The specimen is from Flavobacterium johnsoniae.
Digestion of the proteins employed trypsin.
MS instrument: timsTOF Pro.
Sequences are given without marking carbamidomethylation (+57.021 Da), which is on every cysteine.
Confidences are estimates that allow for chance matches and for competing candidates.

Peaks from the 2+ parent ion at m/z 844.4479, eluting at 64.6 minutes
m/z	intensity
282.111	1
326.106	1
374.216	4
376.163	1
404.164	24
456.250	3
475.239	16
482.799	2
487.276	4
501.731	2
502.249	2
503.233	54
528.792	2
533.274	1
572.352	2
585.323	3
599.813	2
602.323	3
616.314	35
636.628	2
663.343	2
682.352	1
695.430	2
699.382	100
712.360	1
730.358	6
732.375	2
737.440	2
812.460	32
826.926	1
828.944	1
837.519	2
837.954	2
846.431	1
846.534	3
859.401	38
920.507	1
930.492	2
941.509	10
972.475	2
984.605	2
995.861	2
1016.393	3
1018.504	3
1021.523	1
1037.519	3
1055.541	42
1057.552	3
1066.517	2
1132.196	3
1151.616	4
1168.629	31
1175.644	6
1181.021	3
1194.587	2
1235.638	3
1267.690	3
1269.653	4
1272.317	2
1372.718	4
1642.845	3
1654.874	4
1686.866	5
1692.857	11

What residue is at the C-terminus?
R (arginine).

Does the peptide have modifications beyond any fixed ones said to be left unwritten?
The answer is no.

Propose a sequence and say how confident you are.
CIFVINELPDLQAR, probability 99%

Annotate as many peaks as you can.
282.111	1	n/a
326.106	1	n/a
374.216	4	y(3)
376.163	1	n/a
404.164	24	n/a
456.250	3	n/a
475.239	16	n/a
482.799	2	n/a
487.276	4	n/a
501.731	2	n/a
502.249	2	b(4)-H2O
503.233	54	n/a
528.792	2	n/a
533.274	1	n/a
572.352	2	n/a
585.323	3	n/a
599.813	2	n/a
602.323	3	y(5)
616.314	35	n/a
636.628	2	n/a
663.343	2	n/a
682.352	1	y(6)-NH3
695.430	2	n/a
699.382	100	y(6)
712.360	1	n/a
730.358	6	b(6)-NH3
732.375	2	n/a
737.440	2	n/a
812.460	32	y(7)
826.926	1	n/a
828.944	1	n/a
837.519	2	n/a
837.954	2	n/a
846.431	1	n/a
846.534	3	n/a
859.401	38	b(7)-NH3
920.507	1	n/a
930.492	2	n/a
941.509	10	y(8)
972.475	2	b(8)-NH3
984.605	2	n/a
995.861	2	n/a
1016.393	3	n/a
1018.504	3	n/a
1021.523	1	n/a
1037.519	3	y(9)-H2O
1055.541	42	y(9)
1057.552	3	n/a
1066.517	2	n/a
1132.196	3	n/a
1151.616	4	y(10)-NH3
1168.629	31	y(10)
1175.644	6	n/a
1181.021	3	n/a
1194.587	2	n/a
1235.638	3	n/a
1267.690	3	y(11)
1269.653	4	n/a
1272.317	2	n/a
1372.718	4	n/a
1642.845	3	n/a
1654.874	4	n/a
1686.866	5	n/a
1692.857	11	n/a

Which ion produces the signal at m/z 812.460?
The peak at m/z 812.460 is assigned to y(7), which represents the last 7 residues (LPDLQAR), charge 1+.

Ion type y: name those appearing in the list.
y3, y5, y6, y7, y8, y9, y10 and y11.